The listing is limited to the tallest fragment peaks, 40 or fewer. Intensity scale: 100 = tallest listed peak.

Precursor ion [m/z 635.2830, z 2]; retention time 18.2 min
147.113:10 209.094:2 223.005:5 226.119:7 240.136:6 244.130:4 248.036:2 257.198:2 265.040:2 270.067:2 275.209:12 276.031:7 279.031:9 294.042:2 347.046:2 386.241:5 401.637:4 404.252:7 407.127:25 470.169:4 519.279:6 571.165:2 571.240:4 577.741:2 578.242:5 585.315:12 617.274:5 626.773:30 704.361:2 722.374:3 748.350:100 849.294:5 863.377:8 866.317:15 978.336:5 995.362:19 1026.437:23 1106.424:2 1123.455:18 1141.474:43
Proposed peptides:
#1 KDYNDDDEKK | confident
Modifications: none
Formula: C52H80N14O23
Calculated monoisotopic mass: 1268.5521 Da
Share of listed intensity explained: 54%
Neutral mass: 1268.551 Da
Order not fixed by the main ion series: N4-D6
Fragment annotation: 147.113 y1, 226.119 b2-H2O, 244.130 b2, 257.198 y2-H2O, 275.209 y2, 386.241 y3-H2O, 404.252 y3, 519.279 y4, 571.240 y9 2+, 617.274 y5-NH3, 626.773 p-NH3 2+, 849.294 b7-NH3, 863.377 y7, 866.317 b7, 978.336 b8-NH3, 995.362 b8, 1026.437 y8, 1106.424 b9-NH3, 1123.455 b9, 1141.474 y9

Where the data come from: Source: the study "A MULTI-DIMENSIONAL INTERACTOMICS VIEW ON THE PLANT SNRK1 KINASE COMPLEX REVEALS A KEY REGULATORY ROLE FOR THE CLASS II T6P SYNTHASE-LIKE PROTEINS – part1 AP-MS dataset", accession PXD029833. The sample was obtained from Arabidopsis thaliana. Protein cleavage by trypsin.